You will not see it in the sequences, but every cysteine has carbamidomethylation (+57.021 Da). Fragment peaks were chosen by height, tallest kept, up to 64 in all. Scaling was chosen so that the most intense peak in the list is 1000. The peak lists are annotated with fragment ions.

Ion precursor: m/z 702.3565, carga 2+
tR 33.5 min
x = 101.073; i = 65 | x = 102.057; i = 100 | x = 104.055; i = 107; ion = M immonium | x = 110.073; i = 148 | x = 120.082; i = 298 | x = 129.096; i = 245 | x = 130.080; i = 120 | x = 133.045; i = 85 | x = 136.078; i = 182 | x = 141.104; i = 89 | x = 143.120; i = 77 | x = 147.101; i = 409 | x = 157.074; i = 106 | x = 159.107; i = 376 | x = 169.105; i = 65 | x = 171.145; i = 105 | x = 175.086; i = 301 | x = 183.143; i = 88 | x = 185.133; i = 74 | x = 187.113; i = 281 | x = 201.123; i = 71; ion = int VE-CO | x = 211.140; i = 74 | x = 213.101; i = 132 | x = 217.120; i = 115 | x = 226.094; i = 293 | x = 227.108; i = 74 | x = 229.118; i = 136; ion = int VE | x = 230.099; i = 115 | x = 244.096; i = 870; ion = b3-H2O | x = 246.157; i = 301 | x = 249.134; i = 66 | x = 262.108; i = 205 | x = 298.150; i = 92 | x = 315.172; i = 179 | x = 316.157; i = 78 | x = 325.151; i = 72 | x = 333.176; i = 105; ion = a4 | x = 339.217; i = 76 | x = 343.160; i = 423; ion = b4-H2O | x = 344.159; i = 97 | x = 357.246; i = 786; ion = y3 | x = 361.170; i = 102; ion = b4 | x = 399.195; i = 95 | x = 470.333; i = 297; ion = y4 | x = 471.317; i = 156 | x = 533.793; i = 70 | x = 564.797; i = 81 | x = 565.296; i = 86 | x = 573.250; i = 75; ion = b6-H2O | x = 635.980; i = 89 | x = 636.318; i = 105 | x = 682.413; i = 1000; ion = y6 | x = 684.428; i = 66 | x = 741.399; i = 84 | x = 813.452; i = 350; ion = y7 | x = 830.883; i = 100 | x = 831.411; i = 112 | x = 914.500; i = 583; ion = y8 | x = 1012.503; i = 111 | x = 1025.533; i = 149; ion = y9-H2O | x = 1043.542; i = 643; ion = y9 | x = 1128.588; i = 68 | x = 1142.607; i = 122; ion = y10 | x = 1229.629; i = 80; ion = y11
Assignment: SSSVETMPDLPLK (prob. 99%)
Calculated mass: 1402.7014 Da; Precursor mass error: -2.1 ppm; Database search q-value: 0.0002; Protein's organism: Escherichia coli

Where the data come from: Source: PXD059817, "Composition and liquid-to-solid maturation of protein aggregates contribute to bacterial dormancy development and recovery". Species: Escherichia coli. Sample details: material: cells; extract: insoluble protein aggregates (detergent-washed pellet). Proteins were proteolysed with trypsin. MS used: Q Exactive HF.